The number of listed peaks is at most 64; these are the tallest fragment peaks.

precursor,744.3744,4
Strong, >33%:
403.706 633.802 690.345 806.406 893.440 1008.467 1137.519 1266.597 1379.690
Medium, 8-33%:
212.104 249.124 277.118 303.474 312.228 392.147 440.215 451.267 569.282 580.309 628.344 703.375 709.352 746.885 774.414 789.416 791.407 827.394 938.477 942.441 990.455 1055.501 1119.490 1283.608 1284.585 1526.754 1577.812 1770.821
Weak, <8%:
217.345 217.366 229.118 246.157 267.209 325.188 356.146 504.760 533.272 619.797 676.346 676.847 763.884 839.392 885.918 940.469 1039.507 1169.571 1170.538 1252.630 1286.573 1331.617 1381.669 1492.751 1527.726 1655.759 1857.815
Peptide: VVIPNLDIRPSDEEIFEDSPEEYIR, 0.99
Calculated mass: 2973.4607 Da
Bonds covered: 13 of 24
Protein match: Exportin-2 (Cse1, Q9XZU1)
Location: 350-374
Observed mass: 2973.468 Da
Order not fixed by the main ion series: V1-I3, N5-P10, S11-D12, Y23-R25
Peaks accounted for:
- 212.104: internal PN
- 229.118: internal LD
- 249.124: internal FE-CO
- 277.118: internal FE
- 312.228: b3
- 325.188: internal IPN
- 356.146: internal PEE
- 392.147: internal FED
- 403.706: y6++
- 440.215: internal PNLD
- 451.267: y3
- 580.309: y4
- 709.352: y5
- 789.416: b14++
- 806.406: y6
- 893.440: y7
- 990.455: y8-H2O
- 1008.467: y8
- 1119.490: y9-H2O
- 1137.519: y9
- 1283.608: y21++
- 1284.585: y10
- 1379.690: y23-H2O++
- 1577.812: b14
- 1655.759: y13
- 1857.815: y15

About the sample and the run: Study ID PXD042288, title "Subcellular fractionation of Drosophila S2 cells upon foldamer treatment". Sample: Drosophila melanogaster. Experimental condition: material: cultured cells; medium: Schneider's Drosophila medium; time: 48 h. Protein cleavage by trypsin. Fragmentation by HCD; spectra measured on Q Exactive HF.